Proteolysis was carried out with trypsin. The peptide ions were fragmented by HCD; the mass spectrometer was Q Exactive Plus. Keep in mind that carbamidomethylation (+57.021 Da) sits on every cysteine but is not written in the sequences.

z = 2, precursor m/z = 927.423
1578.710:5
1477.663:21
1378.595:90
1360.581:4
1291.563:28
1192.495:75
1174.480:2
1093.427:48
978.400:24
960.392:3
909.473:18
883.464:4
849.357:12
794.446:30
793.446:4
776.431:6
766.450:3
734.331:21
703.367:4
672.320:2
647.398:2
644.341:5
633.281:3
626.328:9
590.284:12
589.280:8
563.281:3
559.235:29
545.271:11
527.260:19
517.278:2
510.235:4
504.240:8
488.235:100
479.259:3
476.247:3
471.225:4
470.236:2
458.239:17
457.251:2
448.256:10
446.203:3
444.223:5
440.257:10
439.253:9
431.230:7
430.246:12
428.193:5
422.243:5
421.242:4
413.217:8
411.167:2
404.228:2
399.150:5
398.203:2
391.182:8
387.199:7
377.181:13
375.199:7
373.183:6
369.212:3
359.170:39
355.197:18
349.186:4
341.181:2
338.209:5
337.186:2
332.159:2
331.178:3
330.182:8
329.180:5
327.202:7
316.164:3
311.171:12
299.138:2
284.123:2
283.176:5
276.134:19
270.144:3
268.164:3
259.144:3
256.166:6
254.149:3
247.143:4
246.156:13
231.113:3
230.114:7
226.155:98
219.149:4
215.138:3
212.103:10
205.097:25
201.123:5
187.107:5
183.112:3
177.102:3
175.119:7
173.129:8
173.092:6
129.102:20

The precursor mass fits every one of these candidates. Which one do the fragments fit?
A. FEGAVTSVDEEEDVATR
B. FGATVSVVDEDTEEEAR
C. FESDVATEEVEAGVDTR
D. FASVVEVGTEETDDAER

B - FGATVSVVDEDTEEEAR.

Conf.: 0.99
Explained peaks: [(173.092, "internal-AT"), (173.129, "internal-TV-CO"), (175.119, "y1+"), (177.102, "a2+"), (183.112, "internal-TV-H2O"), (187.107, "internal-VS"), (201.123, "internal-TV"), (205.097, "b2+"), (212.103, "internal-GAT-H2O"), (230.114, "internal-GAT"), (246.156, "y2+"), (276.134, "b3+"), (329.180, "internal-GATV"), (349.186, "a4+"), (359.170, "b4-H2O+"), (375.199, "y3+"), (377.181, "b4+"), (448.256, "a5+"), (458.239, "b5-H2O+"), (476.247, "b5+"), (504.240, "y4+"), (545.271, "b6-H2O+"), (563.281, "b6+"), (633.281, "y5+"), (644.341, "b7-H2O+"), (734.331, "y6+"), (849.357, "y7+"), (960.392, "y8-H2O+"), (978.400, "y8+"), (1093.427, "y9+"), (1174.480, "y10-H2O+"), (1192.495, "y10+"), (1291.563, "y11+"), (1360.581, "y12-H2O+"), (1378.595, "y12+"), (1477.663, "y13+"), (1578.710, "y14+")]